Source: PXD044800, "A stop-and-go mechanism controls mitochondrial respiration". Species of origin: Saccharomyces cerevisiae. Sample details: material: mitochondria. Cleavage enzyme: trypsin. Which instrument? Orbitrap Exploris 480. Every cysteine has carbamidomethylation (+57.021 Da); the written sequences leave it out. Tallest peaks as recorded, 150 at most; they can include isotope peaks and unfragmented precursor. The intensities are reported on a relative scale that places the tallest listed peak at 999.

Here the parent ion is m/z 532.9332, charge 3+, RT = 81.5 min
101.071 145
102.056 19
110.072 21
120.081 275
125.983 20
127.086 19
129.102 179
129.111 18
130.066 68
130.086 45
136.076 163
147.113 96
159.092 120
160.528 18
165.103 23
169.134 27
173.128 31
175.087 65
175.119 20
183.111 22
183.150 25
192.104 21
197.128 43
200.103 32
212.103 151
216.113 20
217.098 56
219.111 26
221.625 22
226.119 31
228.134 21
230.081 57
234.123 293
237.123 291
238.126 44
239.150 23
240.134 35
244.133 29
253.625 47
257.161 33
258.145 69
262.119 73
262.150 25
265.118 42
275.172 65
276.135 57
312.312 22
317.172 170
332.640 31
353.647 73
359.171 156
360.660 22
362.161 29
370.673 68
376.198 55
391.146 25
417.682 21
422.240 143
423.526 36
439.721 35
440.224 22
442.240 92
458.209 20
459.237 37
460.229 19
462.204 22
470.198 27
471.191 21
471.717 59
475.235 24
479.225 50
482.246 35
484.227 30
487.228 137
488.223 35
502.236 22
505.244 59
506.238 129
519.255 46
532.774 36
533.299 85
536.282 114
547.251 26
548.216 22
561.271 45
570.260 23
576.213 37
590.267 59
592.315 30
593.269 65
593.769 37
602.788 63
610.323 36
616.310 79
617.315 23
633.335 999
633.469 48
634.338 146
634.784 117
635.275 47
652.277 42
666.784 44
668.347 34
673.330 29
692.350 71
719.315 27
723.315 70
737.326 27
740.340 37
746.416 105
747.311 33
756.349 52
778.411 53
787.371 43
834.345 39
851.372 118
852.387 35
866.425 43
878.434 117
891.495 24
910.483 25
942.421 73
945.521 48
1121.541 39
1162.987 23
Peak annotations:
| m/z | ion |
|---|---|
| 101.071 | imm Q |
| 120.081 | imm F |
| 129.102 | y1-H2O |
| 130.086 | y1-NH3 |
| 147.113 | y1 |
| 200.103 | int AQ |
| 212.103 | int PN |
| 234.123 | a2 |
| 257.161 | y2-H2O |
| 258.145 | y2-NH3 |
| 262.119 | b2 |
| 275.172 | y2 |
| 276.135 | int FQ |
| 317.172 | y5^2 |
| 353.647 | b6-NH3^2 |
| 359.171 | int PNF |
| 362.161 | b6^2 |
| 422.240 | y3 |
| 462.204 | int DKM(+15.99)A |
| 475.235 | int KM(+15.99)AQ |
| 487.228 | b4-H2O |
| 505.244 | b4 |
| 519.255 | y4-NH3 |
| 536.282 | y4 |
| 616.310 | y5-NH3 |
| 617.315 | y5-NH3+i |
| 633.335 | y5 |
| 634.338 | y5+i |
| 652.277 | b5 |
| 668.347 | y11^2 |
| 723.315 | b6 |
| 746.416 | y6 |
| 787.371 | b7-CH4SO |
| 834.345 | b7-NH3 |
| 851.372 | b7 |
| 945.521 | y8 |
First choice: NFDKM(+15.99)AQIPNFQK (prob. 99%)
Formula: C71H109N19O21S
Calculated mass: 1595.7766 Da
Precursor mass error: +0.7 ppm
Intensity explained: 52%
Backbone bonds with an ion: 10 of 12
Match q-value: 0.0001
Measured neutral mass: 1595.778 Da
Likely interfering peptide: VPPTQSPALSIPM(+15.99)SR, charge 3, m/z 532.95; its peaks: y1 175.119, b2 197.128, y2 262.150, y4 506.238, b6 610.323, b8 778.411, b9 891.495